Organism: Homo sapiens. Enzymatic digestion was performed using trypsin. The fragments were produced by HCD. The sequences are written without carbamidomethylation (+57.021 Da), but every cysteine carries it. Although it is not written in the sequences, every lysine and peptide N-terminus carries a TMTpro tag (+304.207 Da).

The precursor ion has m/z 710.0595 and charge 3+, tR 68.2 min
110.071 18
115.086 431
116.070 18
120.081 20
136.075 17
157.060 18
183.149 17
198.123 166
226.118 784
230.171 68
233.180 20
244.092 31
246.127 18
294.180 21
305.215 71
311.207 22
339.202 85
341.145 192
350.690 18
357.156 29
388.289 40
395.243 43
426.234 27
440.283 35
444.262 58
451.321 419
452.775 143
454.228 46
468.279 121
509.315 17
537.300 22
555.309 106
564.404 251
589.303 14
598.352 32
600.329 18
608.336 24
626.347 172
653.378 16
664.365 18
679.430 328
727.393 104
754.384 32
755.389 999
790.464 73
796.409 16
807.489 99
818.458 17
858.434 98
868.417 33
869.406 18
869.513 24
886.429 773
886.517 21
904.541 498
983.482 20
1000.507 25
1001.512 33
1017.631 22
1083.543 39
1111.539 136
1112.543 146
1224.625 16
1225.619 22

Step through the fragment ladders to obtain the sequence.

Precursor at m/z 710.0595 and 3+, hence neutral mass 2127.157 Da.

y fragments, read from the C-terminus, starting with one water and one proton (19.018):
y1 451.321: +432.303 = K(+304.21)
y2 564.404: +113.083 = L/I
y3 679.430: +115.026 = D
y4 807.489: +128.059 = Q
y5 904.541: +97.052 = P
y6 1017.631: +113.090 = L/I
Mass difference, last y ion to MH+: 1110.53 = a gap that this step does not resolve

Stepping through the b ions from the N-terminus, beginning from a proton (1.007):
b1 468.279: +467.272 = Y with the terminal +304.21
b2 555.309: +87.030 = S
b3 626.347: +71.038 = A
b4 755.389: +129.042 = E
b5 886.429: +131.040 = M
b6 983.482: +97.053 = P
b7 1111.539: +128.057 = Q
b8 1224.625: +113.086 = L/I

Peptide matched to the spectrum: YSAEMPQLPQDLK, computed mass 2127.153 Da. The steps do not tell L from I, so the letters chosen there are not shown by the ladders.

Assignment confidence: high
Explained peaks:
755.389,b4
226.118,internal-PQ
886.429,b5
904.541,y5
451.321,y1
679.430,y3
564.404,y2
341.145,internal-PQD
626.347,b3
198.123,internal-PQ-CO
1112.543,b7+i
452.775,y5²⁺
1111.539,b7
468.279,b1
555.309,b2
727.393,a4
807.489,y4
858.434,a5
339.202,internal-PQL
790.464,y4-NH3
305.215,cleaved tag
444.262,y5-NH3²⁺
454.228,internal-LPQD
395.243,y4-H2O²⁺
1083.543,a7
440.283,a1
868.417,b5-H2O
598.352,a3
244.092,internal-QD
357.156,internal-MPQ
608.336,b3-H2O
1225.619,b8+i
1017.631,y6
537.300,b2-H2O
983.482,b6
509.315,y6²⁺
136.075,imm Y
1224.625,b8